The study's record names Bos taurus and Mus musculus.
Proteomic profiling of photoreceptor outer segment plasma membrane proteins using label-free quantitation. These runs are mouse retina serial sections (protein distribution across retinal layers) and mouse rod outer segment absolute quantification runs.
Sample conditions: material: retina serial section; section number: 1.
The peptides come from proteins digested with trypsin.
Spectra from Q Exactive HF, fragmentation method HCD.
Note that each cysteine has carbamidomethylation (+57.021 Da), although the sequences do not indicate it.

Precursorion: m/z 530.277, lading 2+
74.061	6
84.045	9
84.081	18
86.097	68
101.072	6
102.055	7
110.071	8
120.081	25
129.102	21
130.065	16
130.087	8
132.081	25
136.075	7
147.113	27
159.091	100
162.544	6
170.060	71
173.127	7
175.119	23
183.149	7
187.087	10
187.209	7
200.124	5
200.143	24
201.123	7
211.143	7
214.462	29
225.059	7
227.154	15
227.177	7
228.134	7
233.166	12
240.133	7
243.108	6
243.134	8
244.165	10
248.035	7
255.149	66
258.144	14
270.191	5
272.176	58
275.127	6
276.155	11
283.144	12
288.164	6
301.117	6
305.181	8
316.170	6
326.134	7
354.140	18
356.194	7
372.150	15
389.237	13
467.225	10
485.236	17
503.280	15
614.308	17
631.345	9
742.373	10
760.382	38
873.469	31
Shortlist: {"WLEQNLEK": "confident"}
PTMs: none
Formula: C48H74N12O15
Theoretical neutral mass: 1058.5397 Da
Matched intensity: 54%
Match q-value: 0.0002
Neutral mass: 1058.539 Da
Stretches of unproven order: none
Peak labels: 84.05 [imm. E-H2O] | 84.08 [imm. K-NH3] | 86.10 [imm. L/I] | 101.07 [imm. Q] | 102.06 [imm. E] | 129.10 [y1-H2O] | 130.09 [y1-NH3] | 147.11 [y1] | 159.09 [imm. W] | 228.13 [int(NL)] | 243.11 [int(QN)] | 243.13 [int(LE)] | 258.14 [y2-H2O] | 272.18 [a2] | 276.16 [y2] | 316.17 [y5²⁺] | 354.14 [int(EQN-H2O)] | 356.19 [int(QNL)] | 372.15 [int(EQN)] | 389.24 [y3] | 485.24 [int(LEQN)] | 503.28 [y4] | 614.31 [y5-NH3] | 631.35 [y5] | 742.37 [y6-H2O] | 760.38 [y6] | 873.47 [y7]